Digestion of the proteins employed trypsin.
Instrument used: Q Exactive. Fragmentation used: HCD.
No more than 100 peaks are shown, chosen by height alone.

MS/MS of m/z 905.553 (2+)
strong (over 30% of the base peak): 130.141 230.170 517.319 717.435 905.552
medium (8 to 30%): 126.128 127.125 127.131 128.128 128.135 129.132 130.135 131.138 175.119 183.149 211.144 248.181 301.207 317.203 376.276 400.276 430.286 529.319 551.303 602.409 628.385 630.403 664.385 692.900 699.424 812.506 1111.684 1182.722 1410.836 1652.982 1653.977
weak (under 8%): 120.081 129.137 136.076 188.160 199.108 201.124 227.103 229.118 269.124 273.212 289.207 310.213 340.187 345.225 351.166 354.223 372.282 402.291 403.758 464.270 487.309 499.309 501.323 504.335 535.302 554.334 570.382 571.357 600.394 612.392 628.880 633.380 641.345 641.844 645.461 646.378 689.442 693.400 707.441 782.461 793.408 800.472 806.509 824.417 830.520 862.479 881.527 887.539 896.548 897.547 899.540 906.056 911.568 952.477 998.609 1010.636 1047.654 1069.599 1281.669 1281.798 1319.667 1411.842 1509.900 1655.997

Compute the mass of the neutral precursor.
It is 1809.091 Da, since (m/z − 1.00728) × 2 gives that value.

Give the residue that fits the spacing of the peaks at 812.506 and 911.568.
Gap 99.062: valine (V), residue mass 99.068.

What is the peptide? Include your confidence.
1. (tmt)-AVEVATVVIQPSVLR 99%

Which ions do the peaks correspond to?
175.119 y1, 571.357 y5, 812.506 y7, 911.568 y8, 1010.636 y9, 1182.722 y11, 1281.798 y12, 1410.836 y13, 1509.900 y14, 301.207 b1, 400.276 b2, 529.319 b3, 628.385 b4, 699.424 b5, 800.472 b6, 899.540 b7, 998.609 b8, 1111.684 b9, 554.334 y5-NH3, 782.461 b6-H2O, 881.527 b7-H2O, 273.212 a1, 372.282 a2, 501.323 a3, 600.394 a4, 896.548 parent-H2O++, 905.552 parent++, 230.170 intact tag, 126.128 reporter, 127.125 reporter, 127.131 reporter, 128.128 reporter, 128.135 reporter, 129.132 reporter, 129.137 reporter, 130.135 reporter, 130.141 reporter, 131.138 reporter, 906.056 parent++ iso1, 1411.842 y13 iso1